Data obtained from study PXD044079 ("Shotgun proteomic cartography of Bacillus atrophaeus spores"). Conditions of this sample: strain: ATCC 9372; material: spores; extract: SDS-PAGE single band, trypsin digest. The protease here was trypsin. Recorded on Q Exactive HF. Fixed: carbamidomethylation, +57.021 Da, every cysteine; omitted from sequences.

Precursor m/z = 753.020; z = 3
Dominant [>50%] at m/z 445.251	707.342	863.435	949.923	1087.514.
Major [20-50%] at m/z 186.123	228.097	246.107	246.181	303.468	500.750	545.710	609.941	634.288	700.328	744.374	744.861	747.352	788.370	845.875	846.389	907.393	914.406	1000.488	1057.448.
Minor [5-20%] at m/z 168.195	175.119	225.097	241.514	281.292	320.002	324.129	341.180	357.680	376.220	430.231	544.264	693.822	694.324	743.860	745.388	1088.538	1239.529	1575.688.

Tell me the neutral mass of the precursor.
Neutral mass: 2256.038 Da; formula: (m/z − 1.00728) × 3.

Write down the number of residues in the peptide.
The peptide is 21 residues long.

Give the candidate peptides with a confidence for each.
SASIAHDSCQISHGVFDVGNR (99%)

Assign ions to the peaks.
175.119 y1
225.097 SH internal
228.097 b3-H2O
246.107 b3
324.129 AHD internal
341.180 b4-H2O
430.231 b5
445.251 y4
500.750 y9 2+
544.264 y10 2+
700.328 y19 3+
707.342 y6
744.861 y13 2+
747.352 p-NH3 3+
788.370 y14 2+
845.875 y15 2+
863.435 y8
914.406 y16 2+
949.923 y17 2+
1000.488 y9
1057.448 b10
1087.514 y10
1239.529 b12-H2O